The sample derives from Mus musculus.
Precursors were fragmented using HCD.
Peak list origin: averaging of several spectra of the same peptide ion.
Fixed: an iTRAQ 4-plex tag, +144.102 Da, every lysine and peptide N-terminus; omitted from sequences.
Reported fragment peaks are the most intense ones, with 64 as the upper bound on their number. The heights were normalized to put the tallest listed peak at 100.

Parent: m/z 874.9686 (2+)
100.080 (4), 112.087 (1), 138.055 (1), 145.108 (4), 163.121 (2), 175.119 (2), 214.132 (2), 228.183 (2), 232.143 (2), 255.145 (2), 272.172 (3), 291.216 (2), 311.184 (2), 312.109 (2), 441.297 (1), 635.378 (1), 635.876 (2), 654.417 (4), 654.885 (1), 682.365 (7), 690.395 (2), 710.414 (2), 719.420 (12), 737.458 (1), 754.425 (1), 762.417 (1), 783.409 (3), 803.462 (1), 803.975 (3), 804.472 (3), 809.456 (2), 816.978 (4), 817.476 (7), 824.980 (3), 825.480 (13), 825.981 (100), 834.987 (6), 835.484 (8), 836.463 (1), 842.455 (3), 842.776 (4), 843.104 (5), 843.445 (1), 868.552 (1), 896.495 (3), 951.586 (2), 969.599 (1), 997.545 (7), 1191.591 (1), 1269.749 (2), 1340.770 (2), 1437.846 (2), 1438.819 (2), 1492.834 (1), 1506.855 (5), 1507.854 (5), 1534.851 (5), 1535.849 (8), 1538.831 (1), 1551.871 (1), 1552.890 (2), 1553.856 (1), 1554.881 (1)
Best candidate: S[+79.9663]PAKTITPQNAPR (99%)
Mods: phosphorylation on S1
Calculated mass: 1747.9226 Da
Intensity explained: 59%
Cleavages seen: 9 of 12
Species: Mus musculus
Stretches of unproven order: P8-A11
Ion assignments: 175.119 y1, 272.172 y2, 682.365 y6, 783.409 y7, 896.495 y8, 997.545 y9, 1269.749 y10, 635.378 y10 2+, 1340.770 y11, 1437.846 y12, 719.420 y12 2+, 312.109 b1, 255.145 y2-NH3, 710.414 y12-H2O 2+, 311.184 b2-H3PO4, 654.417 b4-H3PO4, 868.552 b6-H3PO4, 969.599 b7-H3PO4, 654.885 b10-H3PO4 2+, 690.395 b11-H3PO4 2+, 825.981 precursor-H3PO4 2+, 441.297 internal-PAK, 112.087 immonium R-NH3, 145.108 tag ion